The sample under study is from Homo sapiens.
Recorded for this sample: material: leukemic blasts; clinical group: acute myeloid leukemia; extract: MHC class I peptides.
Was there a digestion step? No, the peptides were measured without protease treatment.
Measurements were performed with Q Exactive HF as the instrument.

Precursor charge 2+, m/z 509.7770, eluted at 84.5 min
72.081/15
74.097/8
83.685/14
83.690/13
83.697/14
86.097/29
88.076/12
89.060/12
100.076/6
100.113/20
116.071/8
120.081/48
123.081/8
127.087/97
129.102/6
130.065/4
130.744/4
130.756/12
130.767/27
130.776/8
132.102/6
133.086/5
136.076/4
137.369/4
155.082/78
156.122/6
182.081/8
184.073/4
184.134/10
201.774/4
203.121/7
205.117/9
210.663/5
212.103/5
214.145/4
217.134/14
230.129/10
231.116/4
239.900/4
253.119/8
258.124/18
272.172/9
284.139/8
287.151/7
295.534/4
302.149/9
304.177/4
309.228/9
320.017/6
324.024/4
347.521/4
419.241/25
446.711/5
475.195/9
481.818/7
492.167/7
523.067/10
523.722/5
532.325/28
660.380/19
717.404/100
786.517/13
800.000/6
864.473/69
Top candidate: GPFGQIFRP - low; GPFGQLFRP - low
Leucine and isoleucine cannot be told apart here.
Neutral mass: 1017.539 Da
Interpreted peaks under the best match: L/I immonium = 86.10, y1 = 116.07, F immonium = 120.08, a2 = 127.09, b2 = 155.08, y2 = 272.17, b3-H2O = 284.14, b3 = 302.15, int. FR = 304.18, y3 = 419.24, y4 = 532.33, y5 = 660.38, y6 = 717.40, y7 = 864.47